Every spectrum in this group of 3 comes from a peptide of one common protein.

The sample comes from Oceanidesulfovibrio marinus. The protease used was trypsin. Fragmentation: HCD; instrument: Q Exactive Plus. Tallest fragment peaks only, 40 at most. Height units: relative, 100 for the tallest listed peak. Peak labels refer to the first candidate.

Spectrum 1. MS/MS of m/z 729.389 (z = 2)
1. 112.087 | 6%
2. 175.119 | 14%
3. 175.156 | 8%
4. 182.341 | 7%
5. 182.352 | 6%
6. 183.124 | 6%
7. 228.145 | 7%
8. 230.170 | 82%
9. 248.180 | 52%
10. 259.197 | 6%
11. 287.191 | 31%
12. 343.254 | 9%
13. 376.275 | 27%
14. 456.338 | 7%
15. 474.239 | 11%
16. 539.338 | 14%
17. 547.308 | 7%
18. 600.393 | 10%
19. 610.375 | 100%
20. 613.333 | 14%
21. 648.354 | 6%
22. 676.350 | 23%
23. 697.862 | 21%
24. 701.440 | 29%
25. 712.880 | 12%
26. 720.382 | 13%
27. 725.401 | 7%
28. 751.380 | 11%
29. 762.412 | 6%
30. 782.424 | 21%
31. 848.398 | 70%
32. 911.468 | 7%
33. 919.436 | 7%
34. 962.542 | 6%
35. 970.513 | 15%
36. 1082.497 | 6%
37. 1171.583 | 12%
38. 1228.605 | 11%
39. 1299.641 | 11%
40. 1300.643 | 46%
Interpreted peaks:
y1 +K(tmt): 376.275
y2 +Y: 539.338
y3 +A: 610.375
y4 +N(deam): 725.401
y5 +G: 782.424
y6 +E: 911.468
y8 +PY: 1171.583
b1 +(tmt)-G: 287.191
b3 +PY: 547.308
b4 +E: 676.350
b6 +GN(deam): 848.398
b7 +A: 919.436
b8 +Y: 1082.497
a1: 259.197
a4: 648.354
precursor-H2O 2+: 720.382
tag ion: 230.170
Best hit: (tmt)-GPYEGN(deam)AYK(tmt), 99%

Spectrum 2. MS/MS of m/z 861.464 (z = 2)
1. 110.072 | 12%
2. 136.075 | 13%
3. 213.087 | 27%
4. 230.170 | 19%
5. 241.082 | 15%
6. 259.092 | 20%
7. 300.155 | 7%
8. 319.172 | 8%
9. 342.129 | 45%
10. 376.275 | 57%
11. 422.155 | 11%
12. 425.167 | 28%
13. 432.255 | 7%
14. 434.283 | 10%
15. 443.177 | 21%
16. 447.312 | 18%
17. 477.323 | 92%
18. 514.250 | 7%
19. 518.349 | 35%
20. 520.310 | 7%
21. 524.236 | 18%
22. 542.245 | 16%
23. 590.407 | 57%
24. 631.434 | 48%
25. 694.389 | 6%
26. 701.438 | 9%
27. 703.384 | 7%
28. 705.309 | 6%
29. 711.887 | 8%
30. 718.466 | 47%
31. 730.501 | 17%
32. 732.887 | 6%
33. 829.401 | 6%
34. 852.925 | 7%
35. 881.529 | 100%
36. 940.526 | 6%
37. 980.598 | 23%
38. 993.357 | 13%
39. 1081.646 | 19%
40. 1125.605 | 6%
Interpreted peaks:
y1 +K(tmt): 376.275
y2 +T: 477.323
y3 +I: 590.407
y4 +Q: 718.466
y5 +Y: 881.529
y6 +V: 980.598
y7 +T: 1081.646
y10 2+ +PDE: 711.887
b3 +ADL: 300.155
y4-NH3: 701.438
internal-PD: 213.087
internal-PDE: 342.129
internal-PDET: 443.177
internal-PDETV: 542.245
internal-PDETVY: 705.309
Imm-Y: 136.075
tag ion: 230.170
Best hit: ADLPDETVYQITK(tmt), 99%

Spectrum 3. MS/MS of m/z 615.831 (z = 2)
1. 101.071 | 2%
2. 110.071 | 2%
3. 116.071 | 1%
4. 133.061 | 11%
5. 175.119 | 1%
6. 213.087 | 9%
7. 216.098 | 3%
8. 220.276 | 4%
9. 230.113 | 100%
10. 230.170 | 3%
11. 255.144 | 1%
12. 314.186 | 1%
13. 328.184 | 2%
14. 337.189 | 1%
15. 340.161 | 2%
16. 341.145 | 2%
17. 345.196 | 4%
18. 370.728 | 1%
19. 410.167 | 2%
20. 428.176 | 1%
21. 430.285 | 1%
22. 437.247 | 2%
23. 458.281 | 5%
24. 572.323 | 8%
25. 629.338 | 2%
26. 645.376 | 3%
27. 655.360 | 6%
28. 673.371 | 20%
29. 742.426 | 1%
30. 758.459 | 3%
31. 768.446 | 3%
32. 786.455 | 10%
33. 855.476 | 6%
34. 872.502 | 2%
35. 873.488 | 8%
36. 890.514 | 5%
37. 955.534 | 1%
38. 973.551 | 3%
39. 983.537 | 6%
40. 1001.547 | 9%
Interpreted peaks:
y1 +N: 133.061
y2 +P: 230.113
b1 +(tmt)-D: 345.196
b2 +I: 458.281
b3 +N: 572.323
b4 +T: 673.371
b5 +I: 786.455
b6 +S: 873.488
b7 +Q: 1001.547
y2-NH3: 213.087
y3-H2O: 340.161
y3-NH3: 341.145
y4-NH3: 428.176
b4-H2O: 655.360
b5-H2O: 768.446
b6-H2O: 855.476
b7-H2O: 983.537
a2: 430.285
a4: 645.376
a5: 758.459
a7: 973.551
internal-NT: 216.098
Imm-Q: 101.071
tag ion: 230.170
Best hit: (tmt)-DINTISQPN, 99%

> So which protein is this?
C4-dicarboxylate ABC transporter substrate-binding protein (DQK91_12090, A0A6P1ZIV7).

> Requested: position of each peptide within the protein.
GPYEGNAYK (103-111), DINTISQPN (256-264), ADLPDETVYQITK (270-282).

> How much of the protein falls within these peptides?
The sequence coverage is 31 of 329 residues, equal to 9%.